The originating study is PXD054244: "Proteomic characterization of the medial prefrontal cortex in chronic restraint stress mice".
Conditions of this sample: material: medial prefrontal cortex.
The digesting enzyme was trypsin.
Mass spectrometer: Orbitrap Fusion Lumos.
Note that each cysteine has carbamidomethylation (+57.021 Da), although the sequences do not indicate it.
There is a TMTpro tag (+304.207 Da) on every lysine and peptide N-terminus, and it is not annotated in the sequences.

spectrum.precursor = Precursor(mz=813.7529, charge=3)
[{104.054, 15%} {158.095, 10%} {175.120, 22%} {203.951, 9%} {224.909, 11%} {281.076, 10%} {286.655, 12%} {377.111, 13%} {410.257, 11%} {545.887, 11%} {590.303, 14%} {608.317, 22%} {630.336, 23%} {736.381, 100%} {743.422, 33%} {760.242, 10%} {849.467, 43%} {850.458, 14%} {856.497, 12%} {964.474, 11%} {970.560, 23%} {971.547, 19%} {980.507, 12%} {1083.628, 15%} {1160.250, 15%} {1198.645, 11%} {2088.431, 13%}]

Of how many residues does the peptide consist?
Residue count: 18.

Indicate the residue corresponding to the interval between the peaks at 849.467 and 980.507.
Gap 131.040: methionine (M), residue mass 131.040.

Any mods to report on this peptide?
No, nothing to report.

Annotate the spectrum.
b4 736.381; b5 849.467; y6 743.422; y5 630.336; y8 970.560; b3 608.317; y1 175.120; M immonium 104.054; y9 1083.628; b3-H2O 590.303; internal CTD 377.111; y7 856.497; b6 980.507; y10 1198.645; y1-NH3 158.095

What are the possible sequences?
DSTQLMCTDLNLLQQQAR
Assignment confidence: very high
Could also be: none in contention

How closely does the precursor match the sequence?
Against the calculated m/z of 813.7479, the error is +6.2 ppm.

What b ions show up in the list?
b3, b4, b5 and b6.

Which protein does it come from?
Ectopic P granules protein 5 homolog (Epg5, Q80TA9), residues 1525 to 1542.